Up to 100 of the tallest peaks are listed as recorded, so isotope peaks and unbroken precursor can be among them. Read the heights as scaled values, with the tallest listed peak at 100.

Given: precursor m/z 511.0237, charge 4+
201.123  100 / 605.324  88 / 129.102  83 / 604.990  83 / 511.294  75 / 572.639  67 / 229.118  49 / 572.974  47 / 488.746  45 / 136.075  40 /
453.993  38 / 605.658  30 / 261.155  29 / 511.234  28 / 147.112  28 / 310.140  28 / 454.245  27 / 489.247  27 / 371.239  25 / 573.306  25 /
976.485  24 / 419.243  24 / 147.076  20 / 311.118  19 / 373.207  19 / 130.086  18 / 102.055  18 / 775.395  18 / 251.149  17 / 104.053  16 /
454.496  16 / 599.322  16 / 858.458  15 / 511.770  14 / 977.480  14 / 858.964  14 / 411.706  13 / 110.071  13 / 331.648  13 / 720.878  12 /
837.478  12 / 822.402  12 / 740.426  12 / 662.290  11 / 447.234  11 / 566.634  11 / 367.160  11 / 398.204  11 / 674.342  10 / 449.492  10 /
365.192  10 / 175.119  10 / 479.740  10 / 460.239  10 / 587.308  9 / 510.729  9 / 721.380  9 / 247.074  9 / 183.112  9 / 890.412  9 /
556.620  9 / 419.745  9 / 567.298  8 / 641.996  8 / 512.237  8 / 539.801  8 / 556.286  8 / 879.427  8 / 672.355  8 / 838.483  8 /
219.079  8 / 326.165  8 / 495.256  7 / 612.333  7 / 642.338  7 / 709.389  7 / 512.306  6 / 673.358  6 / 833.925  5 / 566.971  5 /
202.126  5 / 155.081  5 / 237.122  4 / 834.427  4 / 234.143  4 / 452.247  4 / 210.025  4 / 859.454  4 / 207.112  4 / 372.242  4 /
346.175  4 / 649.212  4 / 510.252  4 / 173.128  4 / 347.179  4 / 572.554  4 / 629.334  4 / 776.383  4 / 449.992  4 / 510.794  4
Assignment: VEPPGDKTLKPGPGAHSPEK - confident, 99%
Elemental formula: C90H145N25O29
Calculated monoisotopic mass: 2040.0640 Da
Precursor error: +0.8 ppm
Protein: Ciliary microtubule associated protein 1A (CIMAP1A, Q96PU9)
Protein positions: 206-225
Protein's organism: Homo sapiens
Neutral mass: 2040.066 Da
Order not shown by the fragments: V1-E2, P4-K10, P13-H16, P18-E19
Ions assigned: 102.055 = imm E | 110.071 = imm H | 129.102 = y1-H2O | 130.086 = y1-NH3 | 147.112 = y1 | 201.123 = a2 | 202.126 = a2 iso1 | 229.118 = b2 | 326.165 = b3 | 367.160 = internal PPGD | 373.207 = y3 | 398.204 = internal PGDK | 411.706 = y8(2+) | 453.993 = y18(4+) | 454.245 = y18(4+) iso1 | 454.496 = y18(4+) iso2 | 460.239 = y4 | 479.740 = y10-H2O(2+) | 488.746 = y10(2+) | 489.247 = y10(2+) iso1 | 495.256 = internal PPGDK | 572.639 = y17(3+) | 572.974 = y17(3+) iso1 | 573.306 = y17(3+) iso2 | 604.990 = y18(3+) | 605.324 = y18(3+) iso1 | 605.658 = y18(3+) iso2 | 612.333 = internal PGDKTL | 822.402 = y8 | 858.458 = y17(2+) | 858.964 = y17(2+) iso1 | 879.427 = y9 | 976.485 = y10 | 977.480 = y10 iso1

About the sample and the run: The sample is from Homo sapiens. Peptides were generated by digestion with trypsin. Which fragmentation method? HCD.